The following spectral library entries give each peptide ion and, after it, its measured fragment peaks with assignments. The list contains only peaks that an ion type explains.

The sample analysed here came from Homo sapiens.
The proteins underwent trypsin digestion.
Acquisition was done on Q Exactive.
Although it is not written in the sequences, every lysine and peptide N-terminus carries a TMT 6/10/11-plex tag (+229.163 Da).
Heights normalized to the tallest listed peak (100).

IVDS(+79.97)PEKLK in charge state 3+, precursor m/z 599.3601
230.171 23 whole tag
315.261 7 a1
343.256 11 b1
376.277 7 y1
423.814 12 y3 2+
442.325 6 b2
489.362 5 y2
536.863 91 y5 2+
557.353 21 b3
566.700 100 parent-H3PO4 3+
571.373 18 y6-H3PO4 2+
620.367 4 y6 2+
626.374 36 b4-H3PO4
628.887 6 y7-H3PO4 2+
678.422 11 y8-H3PO4 2+
P(correct): 0.99